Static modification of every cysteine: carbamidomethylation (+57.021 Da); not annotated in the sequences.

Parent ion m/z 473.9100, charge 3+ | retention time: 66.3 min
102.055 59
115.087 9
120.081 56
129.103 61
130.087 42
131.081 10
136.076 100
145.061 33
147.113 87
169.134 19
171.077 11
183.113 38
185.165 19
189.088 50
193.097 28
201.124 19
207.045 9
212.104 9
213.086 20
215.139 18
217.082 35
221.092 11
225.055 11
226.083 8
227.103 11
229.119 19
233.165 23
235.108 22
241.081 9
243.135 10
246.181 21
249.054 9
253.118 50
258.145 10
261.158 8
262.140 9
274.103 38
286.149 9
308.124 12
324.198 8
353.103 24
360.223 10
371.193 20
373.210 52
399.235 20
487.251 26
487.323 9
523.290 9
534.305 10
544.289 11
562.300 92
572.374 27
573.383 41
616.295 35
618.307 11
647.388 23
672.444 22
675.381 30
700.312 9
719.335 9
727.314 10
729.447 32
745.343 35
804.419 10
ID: ERIYLEENPEK
Est. probability: 0.99
Chemical formula: C62H98N16O22
Theoretical neutral mass: 1418.7042 Da
Intensity explained: 45%
Source protein: Rho guanine nucleotide exchange factor 12 (ARHGEF12, Q9NZN5)
Measured neutral mass: 1418.708 Da
Fragment ions:
  147.113 y(1)+
  373.210 y(3)+
  487.251 y(4)+
  616.295 y(5)+
  745.343 y(6)+
  286.149 b(2)+
  399.235 b(3)+
  562.300 b(4)+
  675.381 b(5)+
  804.419 b(6)+
  129.103 y(1)-H2O+
  130.087 y(1)-NH3+
  258.145 y(2)-H2O+
  727.314 y(6)-H2O+
  544.289 b(4)-H2O+
  102.055 a(1)+
  534.305 a(4)+
  647.388 a(5)+
  136.076 immonium Y

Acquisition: Biological source: Homo sapiens. Sample details: material: colorectal tissue, microdissected cells (FFPE); clinical group: adenoma. The digestion used trypsin. MS/MS fragmentation: HCD.